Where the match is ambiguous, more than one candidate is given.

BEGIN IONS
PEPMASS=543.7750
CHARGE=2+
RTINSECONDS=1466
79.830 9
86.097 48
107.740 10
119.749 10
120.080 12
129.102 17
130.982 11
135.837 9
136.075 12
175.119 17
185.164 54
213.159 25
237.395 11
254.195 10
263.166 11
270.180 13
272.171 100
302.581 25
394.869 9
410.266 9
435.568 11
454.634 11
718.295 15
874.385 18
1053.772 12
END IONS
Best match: LVGVSEDDPR - near certain, 99%
Modifications: none
Chemical formula: C45H75N13O18
Calculated monoisotopic mass: 1085.5353 Da
Precursor error: +0.1 ppm
Explained intensity: 59%
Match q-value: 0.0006
Protein: Terpene cyclase/mutase family member (ASPBRDRAFT_45616, A0A1L9UCG6)
Residues whose order the peaks leave open: L1-V2, S5-D8
Ions assigned: Imm-L/I (86.097), y1 (175.119), a2 (185.164), b2 (213.159), b3 (270.180), y2 (272.171), y6 (718.295), y8 (874.385)

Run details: The sample was obtained from Aspergillus brasiliensis CBS 101740. Recorded for this sample: strain: CBS 101740; material: conidia; treatment: untreated control; dose: 0 J/cm2. Digested with trypsin. Measurements were performed with Q Exactive HF as the instrument.